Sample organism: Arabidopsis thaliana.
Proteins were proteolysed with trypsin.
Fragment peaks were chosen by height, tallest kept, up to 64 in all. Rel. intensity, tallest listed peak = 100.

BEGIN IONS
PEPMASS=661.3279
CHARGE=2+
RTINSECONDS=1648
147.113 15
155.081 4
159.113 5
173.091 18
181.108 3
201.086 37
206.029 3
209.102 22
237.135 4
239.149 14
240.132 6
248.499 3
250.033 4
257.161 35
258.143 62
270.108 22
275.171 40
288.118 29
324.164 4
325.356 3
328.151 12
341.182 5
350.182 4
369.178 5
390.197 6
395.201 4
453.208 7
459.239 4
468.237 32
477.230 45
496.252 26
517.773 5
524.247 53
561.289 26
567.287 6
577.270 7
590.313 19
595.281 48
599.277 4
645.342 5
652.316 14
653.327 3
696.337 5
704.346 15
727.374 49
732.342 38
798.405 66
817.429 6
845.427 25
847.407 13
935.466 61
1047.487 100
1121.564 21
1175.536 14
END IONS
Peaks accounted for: 147.113: y1 +K | 275.171: y2 +Q | 390.197: y3 +D | 477.230: y4 +S | 590.313: y5 +I | 727.374: y6 +H | 798.405: y7 +A | 935.466: y8 +H | 468.237: y8^2+ | 517.773: y9^2+ +V | 1121.564: y10 +S | 561.289: y10^2+ | 201.086: b2 +AE | 288.118: b3 +S | 524.247: b5 +VH | 595.281: b6 +A | 732.342: b7 +H | 845.427: b8 +I | 1047.487: b10 +SD | 1175.536: b11 +Q | 257.161: y2-18 | 258.143: y2-17 | 459.239: y8-18^2+ | 270.108: b3-18 | 369.178: b4-18 | 577.270: b6-18 | 173.091: a2 | 496.252: a5 | 567.287: a6 | 704.346: a7 | 817.429: a8 | 652.316: prec-18^2+ | 181.108: int HA-28 | 209.102: int HA | 237.135: int VH | 324.164: int SVH | 395.201: int SVHA | 453.208: int ESVH
Likeliest peptide: AESVHAHISDQK
Est. probability: 99%
Lower-ranked matches: none found
Modifications: none; Molecular formula: C55H88N18O20; Calculated monoisotopic mass: 1320.6422 Da; Error: -0.7 ppm; Bond coverage: 10 of 11; Precursor neutral mass: 1320.641 Da; Stretches of unproven order: A1-E2